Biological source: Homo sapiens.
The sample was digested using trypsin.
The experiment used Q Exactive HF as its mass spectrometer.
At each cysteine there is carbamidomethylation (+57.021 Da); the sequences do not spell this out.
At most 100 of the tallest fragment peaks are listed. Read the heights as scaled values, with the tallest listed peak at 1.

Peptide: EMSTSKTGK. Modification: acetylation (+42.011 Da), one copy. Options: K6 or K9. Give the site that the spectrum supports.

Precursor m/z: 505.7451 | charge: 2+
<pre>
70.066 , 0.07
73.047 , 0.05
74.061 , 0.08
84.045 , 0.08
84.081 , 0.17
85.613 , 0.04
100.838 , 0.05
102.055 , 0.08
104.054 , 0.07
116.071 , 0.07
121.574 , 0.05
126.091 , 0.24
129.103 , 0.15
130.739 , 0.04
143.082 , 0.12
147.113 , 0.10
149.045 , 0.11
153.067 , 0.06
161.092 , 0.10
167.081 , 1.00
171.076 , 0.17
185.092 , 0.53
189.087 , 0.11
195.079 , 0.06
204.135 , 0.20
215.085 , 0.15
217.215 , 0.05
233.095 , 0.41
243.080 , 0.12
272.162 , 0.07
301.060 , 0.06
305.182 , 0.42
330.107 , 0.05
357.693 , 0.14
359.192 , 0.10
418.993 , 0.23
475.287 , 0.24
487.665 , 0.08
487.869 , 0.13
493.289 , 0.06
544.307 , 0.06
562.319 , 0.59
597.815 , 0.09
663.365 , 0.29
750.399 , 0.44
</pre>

Agreement with y1 at 147.113, y2 at 204.135 and y3 at 305.182 is found for K6 but not for K9. Modification site K6, peptide EMSTSK[+42.0106]TGK.

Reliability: 99%
Annotated peaks:
y1: 147.113
y2: 204.135
y3: 305.182
y4: 475.287
y5: 562.319
y6: 663.365
y7: 750.399
y1-H2O: 129.103
y5-H2O: 544.307
b2-H2O: 243.080
a1: 102.055
a2: 233.095
internal-ST-CO: 161.092
internal-ST-H2O: 171.076
internal-ST: 189.087
internal-K[+42.0106]T: 272.162
internal-TSK[+42.0106]: 359.192
Imm-T: 74.061
Imm-E-H2O: 84.045
Imm-K-NH3: 84.081
Imm-M: 104.054
Imm-K(ac)-NH3: 126.091